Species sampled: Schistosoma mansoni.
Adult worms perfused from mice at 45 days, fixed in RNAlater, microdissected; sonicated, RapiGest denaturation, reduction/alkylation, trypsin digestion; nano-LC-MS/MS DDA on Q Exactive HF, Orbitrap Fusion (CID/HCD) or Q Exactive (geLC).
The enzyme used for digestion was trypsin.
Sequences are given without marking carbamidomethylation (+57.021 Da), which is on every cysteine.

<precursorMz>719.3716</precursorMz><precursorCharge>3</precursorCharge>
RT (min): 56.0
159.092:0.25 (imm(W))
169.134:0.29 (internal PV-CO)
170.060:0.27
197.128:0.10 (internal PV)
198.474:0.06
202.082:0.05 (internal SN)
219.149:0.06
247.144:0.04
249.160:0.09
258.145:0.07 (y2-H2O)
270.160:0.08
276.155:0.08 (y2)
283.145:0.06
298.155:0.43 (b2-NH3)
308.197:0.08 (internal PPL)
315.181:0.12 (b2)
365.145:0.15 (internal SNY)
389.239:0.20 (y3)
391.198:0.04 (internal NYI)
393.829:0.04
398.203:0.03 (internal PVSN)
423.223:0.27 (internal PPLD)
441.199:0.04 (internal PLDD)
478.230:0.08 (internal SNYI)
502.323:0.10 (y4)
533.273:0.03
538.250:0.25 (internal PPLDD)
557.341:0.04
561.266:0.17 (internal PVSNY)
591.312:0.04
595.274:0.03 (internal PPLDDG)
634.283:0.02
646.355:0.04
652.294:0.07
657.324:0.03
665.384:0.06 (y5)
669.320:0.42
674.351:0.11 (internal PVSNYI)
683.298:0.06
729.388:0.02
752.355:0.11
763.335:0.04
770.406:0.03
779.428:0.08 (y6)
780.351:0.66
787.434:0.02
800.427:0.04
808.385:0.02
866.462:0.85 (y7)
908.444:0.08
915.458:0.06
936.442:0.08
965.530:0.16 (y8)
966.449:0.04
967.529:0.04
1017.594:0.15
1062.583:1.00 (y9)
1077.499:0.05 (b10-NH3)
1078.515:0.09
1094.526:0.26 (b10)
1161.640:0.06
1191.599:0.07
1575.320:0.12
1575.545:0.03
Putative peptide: WKPPLDDGGQPVSNYILEK
Assignment confidence: 99%
PTMs: none | Elemental formula: C99H150N24O30 | Intensity explained: 63% | Cleavages seen: 9 of 18 | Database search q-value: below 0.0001 | Measured neutral mass: 2155.093 Da | Order not shown by the fragments: W1-K2, P3-Q10, E18-K19